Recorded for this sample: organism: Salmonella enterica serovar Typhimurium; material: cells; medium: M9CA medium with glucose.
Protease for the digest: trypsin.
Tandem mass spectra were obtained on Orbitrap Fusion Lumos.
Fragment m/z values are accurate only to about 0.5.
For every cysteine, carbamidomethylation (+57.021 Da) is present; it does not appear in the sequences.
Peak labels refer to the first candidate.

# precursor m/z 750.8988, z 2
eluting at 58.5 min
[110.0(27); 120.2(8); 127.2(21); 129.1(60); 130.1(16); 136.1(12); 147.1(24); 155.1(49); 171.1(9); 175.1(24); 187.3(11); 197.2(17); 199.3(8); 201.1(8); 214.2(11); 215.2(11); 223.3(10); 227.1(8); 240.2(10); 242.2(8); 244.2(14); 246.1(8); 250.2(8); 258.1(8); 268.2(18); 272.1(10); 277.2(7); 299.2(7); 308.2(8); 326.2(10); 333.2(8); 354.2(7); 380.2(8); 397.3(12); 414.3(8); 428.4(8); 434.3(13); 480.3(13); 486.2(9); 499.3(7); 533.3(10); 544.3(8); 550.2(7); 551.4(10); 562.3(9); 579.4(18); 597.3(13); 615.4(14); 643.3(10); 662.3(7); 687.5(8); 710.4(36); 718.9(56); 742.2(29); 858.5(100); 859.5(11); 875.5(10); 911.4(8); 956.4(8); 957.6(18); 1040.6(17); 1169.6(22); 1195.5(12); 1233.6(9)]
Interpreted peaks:
mz,ion
175.1,y(1)
533.3,y(4)
662.3,y(5)
858.5,y(7)
957.6,y(8)
1233.6,y(10)
155.1,b(1)
268.2,b(2)
397.3,b(3)
544.3,b(4)
643.3,b(5)
250.2,b(2)-H2O
380.2,b(3)-NH3
127.2,a(1)
240.2,a(2)
615.4,a(5)
859.5,y(7) isotope
Proposed sequence: [Delta:H(2)C(2)]-KLEM[Oxidation]VPVECVVR
ID confidence: about even
Precursor neutral mass: 1499.783 Da